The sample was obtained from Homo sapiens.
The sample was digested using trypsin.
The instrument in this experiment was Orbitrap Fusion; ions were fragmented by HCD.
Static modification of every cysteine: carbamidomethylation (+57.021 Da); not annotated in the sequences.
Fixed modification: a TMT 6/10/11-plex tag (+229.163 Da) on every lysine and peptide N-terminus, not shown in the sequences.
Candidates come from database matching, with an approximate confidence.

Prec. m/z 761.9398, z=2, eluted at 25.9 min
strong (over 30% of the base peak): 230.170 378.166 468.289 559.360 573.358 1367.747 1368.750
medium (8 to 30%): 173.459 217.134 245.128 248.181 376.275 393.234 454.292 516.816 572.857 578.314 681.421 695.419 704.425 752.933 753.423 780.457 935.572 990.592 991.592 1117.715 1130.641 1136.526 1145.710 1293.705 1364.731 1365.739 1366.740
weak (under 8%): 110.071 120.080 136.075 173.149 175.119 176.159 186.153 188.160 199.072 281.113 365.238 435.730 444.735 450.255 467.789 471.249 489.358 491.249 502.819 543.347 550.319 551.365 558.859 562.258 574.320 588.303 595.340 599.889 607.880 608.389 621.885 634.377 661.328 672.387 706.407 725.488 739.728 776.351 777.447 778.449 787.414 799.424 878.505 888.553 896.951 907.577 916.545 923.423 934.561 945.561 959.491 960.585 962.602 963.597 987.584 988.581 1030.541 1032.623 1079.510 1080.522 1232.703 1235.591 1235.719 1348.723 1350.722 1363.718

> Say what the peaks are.
120.08 -> immonium F | 136.08 -> immonium Y | 230.17 -> cleaved tag | 281.11 -> y2 | 365.24 -> a1 | 378.17 -> y3 | 393.23 -> b1 | 450.26 -> b2 | 468.29 -> b4^2 | 491.25 -> y4 | 516.82 -> b5^2 | 543.35 -> int. GQK | 550.32 -> a3 | 573.36 -> b6^2 | 578.31 -> b3 | 588.30 -> y5 | 621.89 -> b7^2 | 695.42 -> b8^2 | 752.93 -> precursor-18^2 | 753.42 -> precursor-17^2 | 907.58 -> a4 | 935.57 -> b4 | 945.56 -> y6 | 1032.62 -> b5 | 1117.72 -> a6 | 1130.64 -> y8 | 1145.71 -> b6

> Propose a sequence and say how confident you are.
1. YGQKPLPFD | high, 99%

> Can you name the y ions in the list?
y2, y3, y4, y5, y6 and y8.